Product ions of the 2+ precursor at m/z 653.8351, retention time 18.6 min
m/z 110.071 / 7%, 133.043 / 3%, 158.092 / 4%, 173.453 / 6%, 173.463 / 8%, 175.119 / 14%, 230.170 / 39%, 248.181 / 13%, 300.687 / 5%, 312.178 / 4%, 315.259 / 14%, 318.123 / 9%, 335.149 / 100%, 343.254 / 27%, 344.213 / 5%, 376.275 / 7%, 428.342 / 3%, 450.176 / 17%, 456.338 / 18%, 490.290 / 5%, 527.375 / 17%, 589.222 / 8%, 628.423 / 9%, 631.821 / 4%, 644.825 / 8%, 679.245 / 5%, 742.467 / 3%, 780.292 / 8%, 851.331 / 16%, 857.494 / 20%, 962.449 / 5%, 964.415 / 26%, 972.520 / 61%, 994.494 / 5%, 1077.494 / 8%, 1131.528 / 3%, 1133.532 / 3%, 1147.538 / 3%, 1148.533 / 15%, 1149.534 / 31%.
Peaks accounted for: y1 +R at 175.119; y2 +C[Carbamidomethyl] at 335.149; y3 +D at 450.176; y6 +GGD at 679.245; y7 +T at 780.292; y8 +A at 851.331; y9 +L at 964.415; b1 +[TMT6plex]-L at 343.254; b2 +L at 456.338; b3 +A at 527.375; b4 +T at 628.423; b6 +GG at 742.467; b7 +D at 857.494; b8 +D at 972.520; y1-NH3 at 158.092; y2-NH3 at 318.123; a1 at 315.259; a2 at 428.342; prec-H2O^2 at 644.825; C(cam) immonium at 133.043; whole tag at 230.170
Potential peptides:
- [TMT6plex]-LLATGGDDC[Carbamidomethyl]R, 0.99
Mods: a TMT 6/10/11-plex tag on the N-terminus and carbamidomethylation on C9 | Formula: C50[13C]4H92N15[15N]O19S | Mass error: +0.5 ppm | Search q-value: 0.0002 | Taxon: Homo sapiens | Measured neutral mass: 1305.656 Da

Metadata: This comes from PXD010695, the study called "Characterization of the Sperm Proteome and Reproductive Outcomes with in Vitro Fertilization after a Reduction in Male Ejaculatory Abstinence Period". The analysed material came from Homo sapiens. Digestion enzyme: trypsin. The peptide ions were fragmented by HCD; the mass spectrometer was Orbitrap Fusion.